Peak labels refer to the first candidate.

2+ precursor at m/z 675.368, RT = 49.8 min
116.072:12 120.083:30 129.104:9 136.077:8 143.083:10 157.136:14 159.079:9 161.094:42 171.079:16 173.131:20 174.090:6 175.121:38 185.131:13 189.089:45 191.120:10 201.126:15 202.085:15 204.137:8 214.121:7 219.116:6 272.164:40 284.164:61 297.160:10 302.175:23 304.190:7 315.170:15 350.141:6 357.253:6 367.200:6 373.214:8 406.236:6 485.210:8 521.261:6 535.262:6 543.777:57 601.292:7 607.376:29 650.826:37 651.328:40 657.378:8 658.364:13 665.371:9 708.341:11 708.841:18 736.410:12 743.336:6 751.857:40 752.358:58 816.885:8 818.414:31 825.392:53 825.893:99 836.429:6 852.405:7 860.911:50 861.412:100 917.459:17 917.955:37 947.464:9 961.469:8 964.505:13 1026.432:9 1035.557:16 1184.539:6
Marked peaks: 129.104 (y1-H2O), 136.077 (Imm-Y), 174.090 (a2), 202.085 (b2), 204.137 (y2), 297.160 (b3-H2O), 315.170 (b3), 367.200 (y3), 665.371 (y6), 736.410 (y7), 1035.557 (y10)
Possible peptides: {"NSIADIAGLQYGK": "90%"}
Elemental formula: C59H96N16O20; Calculated monoisotopic mass: 1348.6987 Da; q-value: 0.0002; Taxon: Carnobacterium maltaromaticum; Measured neutral mass: 1348.721 Da; Order not fixed by the main ion series: N1-S2, A4-I6, G8-Q10, G12-K13

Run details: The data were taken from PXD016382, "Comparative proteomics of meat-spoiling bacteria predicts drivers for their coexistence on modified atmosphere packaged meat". The sample: material: bacterial cells; medium: meat simulation medium; time: exponential growth phase. The proteins were cleaved with trypsin. The measurements used Q Exactive HF-X as the mass spectrometer and HCD for fragmentation.